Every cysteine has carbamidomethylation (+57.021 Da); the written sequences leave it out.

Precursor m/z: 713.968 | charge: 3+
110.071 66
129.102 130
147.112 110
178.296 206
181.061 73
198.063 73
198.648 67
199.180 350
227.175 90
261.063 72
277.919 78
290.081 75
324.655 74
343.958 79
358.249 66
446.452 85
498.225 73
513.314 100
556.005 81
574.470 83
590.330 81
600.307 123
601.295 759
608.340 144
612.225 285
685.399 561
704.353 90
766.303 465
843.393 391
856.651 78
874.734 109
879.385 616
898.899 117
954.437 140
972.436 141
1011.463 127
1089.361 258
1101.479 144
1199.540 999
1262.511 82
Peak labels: 110.071: immonium H, 601.295: y5, 612.225: b5, 766.303: b7, 843.393: y7, 879.385: b8, 972.436: y8, 1101.479: y9
Leading candidate: EHSEEPGICEEQNPEAER
ID confidence: highly likely, 90%
Modified residues: only the fixed ones; Monoisotopic mass: 2138.8811 Da; Matched intensity: 37%; Bond coverage: 7 of 17; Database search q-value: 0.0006; Order taken from the database: E1-E5, P6-G7, Q12-N13, P14-R18

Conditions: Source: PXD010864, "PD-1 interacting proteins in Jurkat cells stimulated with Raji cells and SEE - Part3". Species sampled: Homo sapiens. Experimental condition: strain: Jurkat T cells with Raji B cells; material: cell lysate; extract: Strep-Tactin affinity purification of PD-1 complexes. The proteins had been digested by trypsin. Spectra from Orbitrap Fusion Lumos. Fragment peaks have been charge-reduced to 1+ wherever their charge could be determined.